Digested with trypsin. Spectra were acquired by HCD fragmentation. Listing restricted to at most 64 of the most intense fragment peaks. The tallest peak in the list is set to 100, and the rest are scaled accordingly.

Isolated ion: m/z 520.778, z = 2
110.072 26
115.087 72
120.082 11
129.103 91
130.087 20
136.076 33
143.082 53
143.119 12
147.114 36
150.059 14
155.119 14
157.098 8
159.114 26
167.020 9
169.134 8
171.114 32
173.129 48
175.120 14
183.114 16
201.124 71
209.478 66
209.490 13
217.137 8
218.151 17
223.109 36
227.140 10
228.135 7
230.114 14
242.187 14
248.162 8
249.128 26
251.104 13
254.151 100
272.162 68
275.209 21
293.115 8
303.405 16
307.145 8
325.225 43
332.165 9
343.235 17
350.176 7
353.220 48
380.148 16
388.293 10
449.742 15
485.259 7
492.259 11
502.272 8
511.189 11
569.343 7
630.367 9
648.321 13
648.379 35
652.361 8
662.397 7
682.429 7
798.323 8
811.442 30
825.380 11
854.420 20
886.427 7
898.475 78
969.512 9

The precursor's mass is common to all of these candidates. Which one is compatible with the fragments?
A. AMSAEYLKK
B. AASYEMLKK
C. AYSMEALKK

B: AASYEMLKK.

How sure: 99%
What each peak is: 147.114 (y1), 275.209 (y2), 388.293 (y3), 648.379 (y5), 811.442 (y6), 898.475 (y7), 449.742 (y7^2), 969.512 (y8), 485.259 (y8^2), 143.082 (b2), 230.114 (b3), 129.103 (y1-H2O), 130.087 (y1-NH3), 630.367 (y5-H2O), 115.087 (a2), 380.148 (int(SYE)), 502.272 (int(EMLK)), 511.189 (int(SYEM)), 136.076 (Imm-Y)